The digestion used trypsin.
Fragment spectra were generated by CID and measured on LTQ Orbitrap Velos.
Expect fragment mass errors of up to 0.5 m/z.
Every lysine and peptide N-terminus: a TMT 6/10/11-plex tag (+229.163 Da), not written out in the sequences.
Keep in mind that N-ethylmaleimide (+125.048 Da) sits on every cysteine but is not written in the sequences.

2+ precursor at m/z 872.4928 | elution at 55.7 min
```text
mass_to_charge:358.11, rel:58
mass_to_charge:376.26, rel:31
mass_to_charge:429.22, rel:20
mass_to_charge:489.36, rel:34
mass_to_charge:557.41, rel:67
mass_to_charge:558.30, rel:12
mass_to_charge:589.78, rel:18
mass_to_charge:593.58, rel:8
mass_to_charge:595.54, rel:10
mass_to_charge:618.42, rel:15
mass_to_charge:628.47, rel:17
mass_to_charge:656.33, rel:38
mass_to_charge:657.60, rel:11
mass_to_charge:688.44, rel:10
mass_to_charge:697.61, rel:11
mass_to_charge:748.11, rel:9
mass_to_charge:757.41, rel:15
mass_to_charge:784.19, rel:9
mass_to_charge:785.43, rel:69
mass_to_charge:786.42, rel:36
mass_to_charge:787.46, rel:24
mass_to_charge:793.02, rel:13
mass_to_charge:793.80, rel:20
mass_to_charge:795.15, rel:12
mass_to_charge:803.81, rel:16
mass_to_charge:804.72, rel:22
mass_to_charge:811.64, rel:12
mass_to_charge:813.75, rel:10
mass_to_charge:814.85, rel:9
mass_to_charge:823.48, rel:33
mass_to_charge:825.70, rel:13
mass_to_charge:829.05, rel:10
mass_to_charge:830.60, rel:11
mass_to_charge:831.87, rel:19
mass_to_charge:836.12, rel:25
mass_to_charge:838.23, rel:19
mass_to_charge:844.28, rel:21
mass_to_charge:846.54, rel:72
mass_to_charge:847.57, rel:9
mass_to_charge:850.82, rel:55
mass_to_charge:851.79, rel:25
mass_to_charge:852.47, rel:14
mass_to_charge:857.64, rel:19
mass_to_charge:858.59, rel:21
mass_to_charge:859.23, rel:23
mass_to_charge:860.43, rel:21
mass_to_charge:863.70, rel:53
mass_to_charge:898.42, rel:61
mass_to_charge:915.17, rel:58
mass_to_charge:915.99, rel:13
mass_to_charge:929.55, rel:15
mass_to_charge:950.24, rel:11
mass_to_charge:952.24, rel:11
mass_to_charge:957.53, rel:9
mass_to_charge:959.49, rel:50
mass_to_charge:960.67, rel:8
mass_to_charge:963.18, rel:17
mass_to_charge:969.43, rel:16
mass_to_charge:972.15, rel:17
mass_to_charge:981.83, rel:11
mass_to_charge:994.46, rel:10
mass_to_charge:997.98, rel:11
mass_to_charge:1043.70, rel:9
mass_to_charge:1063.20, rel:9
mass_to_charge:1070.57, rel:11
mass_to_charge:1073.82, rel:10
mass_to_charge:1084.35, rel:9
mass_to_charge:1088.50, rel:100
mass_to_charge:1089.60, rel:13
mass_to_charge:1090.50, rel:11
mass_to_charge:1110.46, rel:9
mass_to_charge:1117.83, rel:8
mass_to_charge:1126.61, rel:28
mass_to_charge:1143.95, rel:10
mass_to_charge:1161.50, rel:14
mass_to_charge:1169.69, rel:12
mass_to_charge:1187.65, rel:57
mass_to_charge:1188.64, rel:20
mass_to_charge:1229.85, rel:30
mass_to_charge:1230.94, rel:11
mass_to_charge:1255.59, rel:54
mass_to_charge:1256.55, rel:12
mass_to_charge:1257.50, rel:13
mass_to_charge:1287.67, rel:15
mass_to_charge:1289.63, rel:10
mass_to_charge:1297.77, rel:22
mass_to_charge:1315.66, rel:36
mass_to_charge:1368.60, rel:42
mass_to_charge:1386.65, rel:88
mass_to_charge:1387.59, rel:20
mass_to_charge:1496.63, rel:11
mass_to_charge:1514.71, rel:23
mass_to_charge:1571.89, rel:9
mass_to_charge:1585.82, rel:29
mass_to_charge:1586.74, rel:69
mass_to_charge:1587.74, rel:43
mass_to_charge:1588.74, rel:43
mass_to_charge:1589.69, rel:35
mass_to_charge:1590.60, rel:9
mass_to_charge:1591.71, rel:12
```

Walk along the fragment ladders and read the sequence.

The 2+ precursor ion, m/z 872.4928, has neutral mass 1742.971 Da.

y fragments, read from the C-terminus, starting with one water and one proton (19.018):
y1 376.26: +357.24 = K(+229.16)
y2 489.36: +113.10 = L/I
y3 618.42: +129.06 = E
y4 846.54: +228.12 = C(+125.05)
y5 959.49: +112.95 = L/I
y6 1088.50: +129.01 = E
y7 1187.65: +99.15 = V
y8 1315.66: +128.01 = Q
y9 1386.65: +70.99 = A
Final y -> MH+: 357.33 = Q with the terminal +229.16

b series, read from the N-terminus, starting from a proton (1.007):
b1 358.11: +357.10 = Q with the terminal +229.16
b2 429.22: +71.11 = A
b3 557.41: +128.19 = Q
b4 656.33: +98.92 = V
b5 785.43: +129.10 = E
b6 898.42: +112.99 = L/I
b7 1126.61: +228.19 = C(+125.05)
b8 1255.59: +128.98 = E
b9 1368.60: +113.01 = L/I
Beyond the last b ion, up to the whole peptide (MH+, less water): 357.37 = K(+229.16)

The peptide that matches is QAQVEICELK, with a calculated mass of 1742.964 Da. The masses do not tell L from I, so that choice is not read from the ladders.

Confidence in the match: 99%
Explained peaks:
- 1088.50: y6
- 1386.65: y9
- 846.54: y4
- 785.43: b5
- 557.41: b3
- 898.42: b6
- 358.11: b1
- 1187.65: y7
- 1255.59: b8
- 863.70: precursor-H2O++
- 959.49: y5
- 1368.60: b9
- 656.33: b4
- 786.42: b5 isotope
- 1315.66: y8
- 489.36: y2
- 376.26: y1
- 1126.61: b7
- 429.22: b2
- 1188.64: y7 isotope
- 1387.59: y9 isotope
- 618.42: y3
- 757.41: a5
- 1089.60: y6 isotope
- 1256.55: b8 isotope
- 558.30: b3 isotope
- 1070.57: y6-H2O
- 847.57: y4 isotope
- 960.67: y5 isotope